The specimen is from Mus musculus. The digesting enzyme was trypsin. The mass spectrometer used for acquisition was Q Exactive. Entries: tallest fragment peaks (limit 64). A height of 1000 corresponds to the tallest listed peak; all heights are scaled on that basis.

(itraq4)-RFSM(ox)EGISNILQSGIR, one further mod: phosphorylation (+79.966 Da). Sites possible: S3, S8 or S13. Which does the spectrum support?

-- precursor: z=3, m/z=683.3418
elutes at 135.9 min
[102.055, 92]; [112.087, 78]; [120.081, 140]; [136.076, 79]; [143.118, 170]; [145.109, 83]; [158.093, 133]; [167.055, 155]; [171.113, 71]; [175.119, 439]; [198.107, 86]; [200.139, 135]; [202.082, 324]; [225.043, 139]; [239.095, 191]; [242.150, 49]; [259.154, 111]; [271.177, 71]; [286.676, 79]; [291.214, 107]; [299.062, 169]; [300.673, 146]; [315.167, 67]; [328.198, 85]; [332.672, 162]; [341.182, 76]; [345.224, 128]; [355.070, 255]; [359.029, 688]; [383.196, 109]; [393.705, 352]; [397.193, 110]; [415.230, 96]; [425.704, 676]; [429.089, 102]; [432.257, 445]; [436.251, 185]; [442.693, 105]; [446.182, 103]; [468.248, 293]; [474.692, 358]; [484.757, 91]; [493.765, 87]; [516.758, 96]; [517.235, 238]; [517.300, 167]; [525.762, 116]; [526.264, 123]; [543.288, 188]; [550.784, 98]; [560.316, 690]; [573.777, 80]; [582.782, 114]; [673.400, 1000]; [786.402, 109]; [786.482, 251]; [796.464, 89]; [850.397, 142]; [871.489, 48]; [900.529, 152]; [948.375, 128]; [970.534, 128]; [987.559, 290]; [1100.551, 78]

The signal assigned to b6^2 at 474.692, b6 at 948.375 and y9 at 987.559 is compatible with S3 and not with S8. ion(s): y4 at 432.257, y5 at 560.316 and y6 at 673.400 | fits: S3 | does not fit: S13. The modification is assigned to S3: (itraq4)-RFS(ph)M(ox)EGISNILQSGIR.

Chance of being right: 99%
Matched peaks: y1 = 175.119, y3 = 345.224, y4 = 432.257, y5 = 560.316, y6 = 673.400, y7 = 786.482, y8 = 900.529, y9 = 987.559, b5^2 = 446.182, b6 = 948.375, b6^2 = 474.692, y1-NH3 = 158.093, y2-NH3 = 271.177, y3-NH3 = 328.198, y4-NH3 = 415.230, y5-NH3 = 543.288, y9-NH3 = 970.534, b3-H3PO4 = 517.300, b3-H3PO4^2 = 259.154, b4-H3PO4^2 = 332.672, b5-H3PO4^2 = 397.193, b6-H3PO4 = 850.397, b6-H3PO4^2 = 425.704, b8-H3PO4^2 = 525.762, b9-H3PO4^2 = 582.782, GI-CO internal = 143.118, GI internal = 171.113, SN internal = 202.082, LQ internal = 242.150, ISN internal = 315.167, imm(E) = 102.055, imm(R-NH3) = 112.087, imm(F) = 120.081, intact tag = 145.109, b8-H3PO4^2 iso1 = 526.264